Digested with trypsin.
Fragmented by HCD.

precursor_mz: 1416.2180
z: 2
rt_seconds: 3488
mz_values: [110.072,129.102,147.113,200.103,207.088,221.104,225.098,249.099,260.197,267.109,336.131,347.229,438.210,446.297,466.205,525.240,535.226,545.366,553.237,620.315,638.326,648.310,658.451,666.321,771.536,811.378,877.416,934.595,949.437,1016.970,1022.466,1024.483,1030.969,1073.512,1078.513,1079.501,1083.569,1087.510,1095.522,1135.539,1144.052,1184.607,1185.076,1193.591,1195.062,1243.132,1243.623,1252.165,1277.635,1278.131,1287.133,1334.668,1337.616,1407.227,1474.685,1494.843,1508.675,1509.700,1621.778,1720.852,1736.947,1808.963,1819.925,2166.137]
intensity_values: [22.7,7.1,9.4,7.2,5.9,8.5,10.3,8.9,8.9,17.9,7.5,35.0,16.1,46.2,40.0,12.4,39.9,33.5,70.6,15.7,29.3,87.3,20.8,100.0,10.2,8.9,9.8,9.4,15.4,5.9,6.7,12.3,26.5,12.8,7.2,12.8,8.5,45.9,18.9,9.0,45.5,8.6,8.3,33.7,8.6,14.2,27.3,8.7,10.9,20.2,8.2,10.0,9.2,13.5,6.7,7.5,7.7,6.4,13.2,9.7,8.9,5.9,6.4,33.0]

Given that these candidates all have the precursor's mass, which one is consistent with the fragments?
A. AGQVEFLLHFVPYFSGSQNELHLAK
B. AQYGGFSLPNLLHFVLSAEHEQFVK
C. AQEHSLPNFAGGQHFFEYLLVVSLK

C. Count the b and y ions that match: 1 for A, 2 for B and 29 for C.

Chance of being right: 90%
Peak identities: Imm-H = 110.07, y1-H2O = 129.10, y1 = 147.11, b2 = 200.10, int HS-H2O = 207.09, int HS = 225.10, int EH-H2O = 249.10, y2 = 260.20, int EH = 267.11, y3 = 347.23, a4 = 438.21, y4 = 446.30, b4 = 466.21, a5 = 525.24, b5-H2O = 535.23, y5 = 545.37, b5 = 553.24, a6 = 638.33, b6-H2O = 648.31, y6 = 658.45, b6 = 666.32, y7 = 771.54, b15(2+) = 811.38, b8 = 877.42, y8 = 934.60, b17(2+) = 949.44, b9 = 1024.48, b18(2+) = 1030.97, y19(2+) = 1083.57, b19(2+) = 1087.51, b10 = 1095.52, b20(2+) = 1144.05, b21-NH3(2+) = 1185.08, b21(2+) = 1193.59, b22(2+) = 1243.13, b22(2+) M+1 = 1243.62, y22(2+) = 1252.17, b23-H2O(2+) = 1277.64, b23-NH3(2+) = 1278.13, b24-NH3(2+) = 1334.67, b13 = 1337.62, precursor-H2O(2+) = 1407.23, b14 = 1474.69, y12 = 1494.84, y15 = 1736.95, y19 = 2166.14